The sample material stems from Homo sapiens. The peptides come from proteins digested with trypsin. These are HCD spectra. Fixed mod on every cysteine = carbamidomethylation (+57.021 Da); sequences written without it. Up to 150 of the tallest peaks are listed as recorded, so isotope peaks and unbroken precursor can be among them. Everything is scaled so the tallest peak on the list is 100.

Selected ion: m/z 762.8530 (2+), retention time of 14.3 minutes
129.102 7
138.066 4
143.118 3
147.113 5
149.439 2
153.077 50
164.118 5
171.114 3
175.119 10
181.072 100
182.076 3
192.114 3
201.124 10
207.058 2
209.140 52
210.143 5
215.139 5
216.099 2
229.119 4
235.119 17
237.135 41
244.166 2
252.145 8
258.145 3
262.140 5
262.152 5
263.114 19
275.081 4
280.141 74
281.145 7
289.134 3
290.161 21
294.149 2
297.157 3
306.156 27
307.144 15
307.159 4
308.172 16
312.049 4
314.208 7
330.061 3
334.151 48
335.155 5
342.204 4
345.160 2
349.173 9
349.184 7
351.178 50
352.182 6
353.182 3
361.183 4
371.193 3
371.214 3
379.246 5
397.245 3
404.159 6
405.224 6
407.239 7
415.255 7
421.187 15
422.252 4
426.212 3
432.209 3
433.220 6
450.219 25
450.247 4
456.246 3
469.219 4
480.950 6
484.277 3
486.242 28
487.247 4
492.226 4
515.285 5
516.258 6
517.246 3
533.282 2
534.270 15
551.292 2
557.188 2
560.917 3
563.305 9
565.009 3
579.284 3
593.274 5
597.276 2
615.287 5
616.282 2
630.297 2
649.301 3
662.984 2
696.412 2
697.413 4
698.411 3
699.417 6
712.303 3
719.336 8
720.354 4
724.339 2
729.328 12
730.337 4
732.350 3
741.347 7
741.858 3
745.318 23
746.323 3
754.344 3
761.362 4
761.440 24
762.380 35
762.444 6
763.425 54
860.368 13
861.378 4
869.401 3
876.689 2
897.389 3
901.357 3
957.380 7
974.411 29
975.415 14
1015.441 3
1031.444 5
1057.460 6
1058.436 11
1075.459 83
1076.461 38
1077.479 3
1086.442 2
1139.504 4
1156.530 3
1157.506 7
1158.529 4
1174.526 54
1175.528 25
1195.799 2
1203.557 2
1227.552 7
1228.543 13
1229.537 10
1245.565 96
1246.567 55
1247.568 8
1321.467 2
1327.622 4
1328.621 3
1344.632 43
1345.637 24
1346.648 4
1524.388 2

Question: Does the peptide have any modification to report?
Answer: Yes, the following: carbamylation on the N-terminus.

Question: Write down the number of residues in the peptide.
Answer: Number of residues: 13.

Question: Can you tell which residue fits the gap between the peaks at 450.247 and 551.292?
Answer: gap=101.045; residue=threonine (T); residue mass=101.048

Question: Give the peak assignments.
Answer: 175.119 y1 +R, 262.152 y2 +S, 349.184 y3 +S, 486.242 y4 +H, 615.287 y5 +E, 729.328 y6 +N, 860.368 y7 +M, 974.411 y8 +N, 1075.459 y9 +T, 1174.526 y10 +V, 1245.565 y11 +A, 1344.632 y12 +V, 181.072 b1 +[Carbamyl]-H, 280.141 b2 +V, 351.178 b3 +A, 450.247 b4 +V, 551.292 b5 +T, 469.219 y4-NH3, 597.276 y5-H2O, 712.303 y6-NH3, 957.380 y8-NH3, 1058.436 y9-NH3, 1157.506 y10-NH3, 1227.552 y11-H2O, 1228.543 y11-NH3, 533.282 b5-H2O, 153.077 a1, 252.145 a2, 422.252 a4, 754.344 prec-NH3++, 143.118 int VA-CO, 171.114 int VA, 201.124 int VT, 216.099 int TN, 182.076 b1 13C, 281.145 b2 13C, 352.182 b3 13C, 353.182 b3 13C2, 487.247 y4 13C, 730.337 y6 13C, 861.378 y7 13C, 975.415 y8 13C, 1076.461 y9 13C, 1175.528 y10 13C, 1229.537 y11-NH3 13C, 1246.567 y11 13C, 1247.568 y11 13C2, 1345.637 y12 13C, 1346.648 y12 13C2

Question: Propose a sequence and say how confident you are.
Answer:
  [Carbamyl]-HVAVTNMNEHSSR: 99%

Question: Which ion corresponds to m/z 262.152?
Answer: Ion: y2. m/z: 262.152. Corresponds to the last 2 residues (SR), charge 1+.

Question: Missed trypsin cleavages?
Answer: None were missed.